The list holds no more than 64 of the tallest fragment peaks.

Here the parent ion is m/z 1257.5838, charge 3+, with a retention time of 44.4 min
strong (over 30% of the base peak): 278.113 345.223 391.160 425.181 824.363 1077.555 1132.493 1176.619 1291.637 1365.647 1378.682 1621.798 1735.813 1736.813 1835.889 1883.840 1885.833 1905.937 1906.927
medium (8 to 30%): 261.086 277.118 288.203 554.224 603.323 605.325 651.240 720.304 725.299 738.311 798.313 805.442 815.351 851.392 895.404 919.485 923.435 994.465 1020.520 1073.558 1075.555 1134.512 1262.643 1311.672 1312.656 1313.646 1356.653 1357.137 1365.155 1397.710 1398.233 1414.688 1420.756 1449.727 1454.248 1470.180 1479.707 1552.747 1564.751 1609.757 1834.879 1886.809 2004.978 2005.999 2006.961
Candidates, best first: {"YNFENFQVSNSNNAHVAVNGWSDVGTNSLTSELR": "near certain"}
Chemical formula: C162H240N48O57
Calculated monoisotopic mass: 3769.7357 Da
Mass error: -1.6 ppm
Backbone bonds with an ion: 21 of 33
Organism: Drosophila melanogaster
Peak assignments: 288.203 [y2] | 605.325 [y5] | 805.442 [y7] | 919.485 [y8] | 1020.520 [y9] | 1077.555 [y10] | 1176.619 [y11] | 1291.637 [y12] | 1378.682 [y13] | 1564.751 [y14] | 1621.798 [y15] | 1735.813 [y16] | 1834.879 [y17] | 1905.937 [y18] | 2004.978 [y19] | 1365.155 [y26++] | 1414.688 [y27++] | 278.113 [b2] | 425.181 [b3] | 554.224 [b4] | 815.351 [b6] | 1356.653 [y26-NH3++] | 1470.180 [y28-NH3++] | 261.086 [b2-NH3] | 651.240 [b5-NH3] | 798.313 [b6-NH3] | 277.118 [internal FE] | 391.160 [internal NFE] | 1365.647 [y26++ isotope] | 1835.889 [y17 isotope] | 1906.927 [y18 isotope]

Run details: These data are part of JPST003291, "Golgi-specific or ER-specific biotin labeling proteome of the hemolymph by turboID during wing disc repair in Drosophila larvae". The sample was obtained from Drosophila melanogaster. Recorded for this sample: material: larval hemolymph; genotype: fat body Mgat2-V5-TurboID (Golgi-targeted); treatment: wing disc ablation. Protease: trypsin. Mass spectrometer Q Exactive, fragmentation HCD.